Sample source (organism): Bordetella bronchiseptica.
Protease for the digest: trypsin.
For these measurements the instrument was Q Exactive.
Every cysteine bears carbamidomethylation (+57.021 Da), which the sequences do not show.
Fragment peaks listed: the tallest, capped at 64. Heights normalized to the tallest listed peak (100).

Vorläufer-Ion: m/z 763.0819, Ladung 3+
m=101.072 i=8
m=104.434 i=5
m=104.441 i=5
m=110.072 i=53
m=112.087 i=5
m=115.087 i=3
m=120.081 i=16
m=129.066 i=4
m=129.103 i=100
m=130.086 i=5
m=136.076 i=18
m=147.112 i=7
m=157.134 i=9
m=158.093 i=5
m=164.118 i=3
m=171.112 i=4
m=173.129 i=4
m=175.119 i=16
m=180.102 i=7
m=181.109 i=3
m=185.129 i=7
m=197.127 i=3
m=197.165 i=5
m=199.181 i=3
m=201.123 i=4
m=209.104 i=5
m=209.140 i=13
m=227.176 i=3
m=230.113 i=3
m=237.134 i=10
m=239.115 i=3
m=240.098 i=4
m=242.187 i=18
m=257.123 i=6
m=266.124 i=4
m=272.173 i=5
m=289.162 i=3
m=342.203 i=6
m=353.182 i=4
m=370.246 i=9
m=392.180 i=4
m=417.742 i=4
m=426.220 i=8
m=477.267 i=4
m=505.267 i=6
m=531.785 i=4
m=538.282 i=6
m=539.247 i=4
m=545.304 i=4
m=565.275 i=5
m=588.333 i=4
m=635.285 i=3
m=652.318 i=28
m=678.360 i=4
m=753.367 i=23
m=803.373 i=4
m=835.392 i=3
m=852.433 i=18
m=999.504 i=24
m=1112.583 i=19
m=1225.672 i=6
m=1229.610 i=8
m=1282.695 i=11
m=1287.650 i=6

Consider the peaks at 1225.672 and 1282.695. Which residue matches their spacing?
Delta = 57.023; match: glycine (G) (residue mass 57.021).

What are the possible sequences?
LKQQIADAHGILFVTPEHNR - 99%

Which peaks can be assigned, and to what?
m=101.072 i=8 [imm Q]
m=104.434 i=5 [?]
m=104.441 i=5 [?]
m=110.072 i=53 [imm H]
m=112.087 i=5 [imm R-NH3]
m=115.087 i=3 [?]
m=120.081 i=16 [imm F]
m=129.066 i=4 [?]
m=129.103 i=100 [?]
m=130.086 i=5 [?]
m=136.076 i=18 [?]
m=147.112 i=7 [?]
m=157.134 i=9 [int(IA-CO)]
m=158.093 i=5 [y1-NH3]
m=164.118 i=3 [?]
m=171.112 i=4 [int(GI)]
m=173.129 i=4 [int(VT-CO)]
m=175.119 i=16 [y1]
m=180.102 i=7 [?]
m=181.109 i=3 [int(AH-CO)]
m=185.129 i=7 [int(IA)]
m=197.127 i=3 [?]
m=197.165 i=5 [?]
m=199.181 i=3 [int(IL-CO)]
m=201.123 i=4 [int(VT)]
m=209.104 i=5 [int(AH)]
m=209.140 i=13 [?]
m=227.176 i=3 [int(IL)]
m=230.113 i=3 [?]
m=237.134 i=10 [?]
m=239.115 i=3 [?]
m=240.098 i=4 [?]
m=242.187 i=18 [b2]
m=257.123 i=6 [int(QQ)]
m=266.124 i=4 [int(AHG)]
m=272.173 i=5 [?]
m=289.162 i=3 [y2]
m=342.203 i=6 [?]
m=353.182 i=4 [?]
m=370.246 i=9 [b3]
m=392.180 i=4 [?]
m=417.742 i=4 [?]
m=426.220 i=8 [y3]
m=477.267 i=4 [?]
m=505.267 i=6 [?]
m=531.785 i=4 [b10 2+]
m=538.282 i=6 [?]
m=539.247 i=4 [?]
m=545.304 i=4 [?]
m=565.275 i=5 [?]
m=588.333 i=4 [b11 2+]
m=635.285 i=3 [y5-NH3]
m=652.318 i=28 [y5]
m=678.360 i=4 [?]
m=753.367 i=23 [y6]
m=803.373 i=4 [?]
m=835.392 i=3 [?]
m=852.433 i=18 [y7]
m=999.504 i=24 [y8]
m=1112.583 i=19 [y9]
m=1225.672 i=6 [y10]
m=1229.610 i=8 [?]
m=1282.695 i=11 [y11]
m=1287.650 i=6 [?]

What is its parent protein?
Flavin reductase (L490_1491, A0ABR4R9L7), residues 62 to 81.

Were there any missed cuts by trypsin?
1, C-terminal to K2.

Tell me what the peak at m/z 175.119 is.
The peak at m/z 175.119 comes from y1, that is, the last residue (R), charge 1+.